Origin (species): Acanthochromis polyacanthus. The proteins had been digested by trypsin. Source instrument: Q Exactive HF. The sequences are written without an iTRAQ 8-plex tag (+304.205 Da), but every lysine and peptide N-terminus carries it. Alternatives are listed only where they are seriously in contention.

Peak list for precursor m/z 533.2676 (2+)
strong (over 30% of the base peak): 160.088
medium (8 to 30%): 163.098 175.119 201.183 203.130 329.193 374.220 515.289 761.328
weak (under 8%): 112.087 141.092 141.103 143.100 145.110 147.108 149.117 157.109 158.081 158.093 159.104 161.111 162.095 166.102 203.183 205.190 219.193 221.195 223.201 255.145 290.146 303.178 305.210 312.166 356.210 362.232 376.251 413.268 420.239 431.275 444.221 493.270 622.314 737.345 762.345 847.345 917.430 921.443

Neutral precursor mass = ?
Evaluating 2 × (m/z − 1.00728) gives 1064.521 Da.

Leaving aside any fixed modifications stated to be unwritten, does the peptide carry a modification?
No, nothing to report.

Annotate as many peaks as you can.
  175.119 y1+ +R
  329.193 y3+ +GP
  444.221 y4+ +D
  362.232 b1+ +G
  493.270 b2+ +M
  622.314 b3+ +E
  737.345 b4+ +D
  157.109 y1-H2O+
  158.093 y1-NH3+
  255.145 y2-NH3+
  312.166 y3-NH3+
  112.087 Imm-R-NH3
  305.210 tag ion

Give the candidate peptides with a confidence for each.
1. GMEDGPR, 0.99

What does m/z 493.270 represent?
What appears at m/z 493.270 is b2+, namely the first 2 residues (GM), charge 1+.

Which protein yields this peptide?
Eukaryotic translation initiation factor 3 subunit A (EIF3A, A0A3Q1F727), residues 1053 to 1059.

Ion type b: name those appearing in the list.
b1, b2, b3 and b4.